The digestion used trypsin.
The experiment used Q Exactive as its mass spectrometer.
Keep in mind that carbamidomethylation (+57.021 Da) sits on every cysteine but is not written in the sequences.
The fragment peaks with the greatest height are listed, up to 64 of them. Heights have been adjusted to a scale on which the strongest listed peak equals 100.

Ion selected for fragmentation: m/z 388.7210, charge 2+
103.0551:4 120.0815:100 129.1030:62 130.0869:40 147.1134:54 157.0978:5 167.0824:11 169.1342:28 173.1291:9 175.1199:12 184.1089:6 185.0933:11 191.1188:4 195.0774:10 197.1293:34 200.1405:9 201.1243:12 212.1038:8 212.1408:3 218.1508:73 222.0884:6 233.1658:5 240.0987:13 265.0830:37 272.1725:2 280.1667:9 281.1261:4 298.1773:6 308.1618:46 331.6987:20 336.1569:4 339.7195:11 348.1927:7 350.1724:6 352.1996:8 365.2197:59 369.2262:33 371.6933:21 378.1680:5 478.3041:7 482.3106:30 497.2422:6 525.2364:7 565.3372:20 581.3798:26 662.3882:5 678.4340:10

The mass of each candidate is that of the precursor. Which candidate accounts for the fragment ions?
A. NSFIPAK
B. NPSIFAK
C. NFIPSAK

B, NPSIFAK.

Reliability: confident, 99%
Assignments:
mz,ion
120.0815,imm F
129.1030,y1-H2O
130.0869,y1-NH3
147.1134,y1
157.0978,int. PS-CO
167.0824,int. PS-H2O
184.1089,a2
185.0933,int. PS
195.0774,b2-NH3
200.1405,y2-H2O
201.1243,y2-NH3
212.1038,b2
218.1508,y2
280.1667,int. PSI-H2O
281.1261,b3-H2O
298.1773,int. PSI
331.6987,y6++
348.1927,y3-NH3
365.2197,y3
478.3041,y4
565.3372,y5
662.3882,y6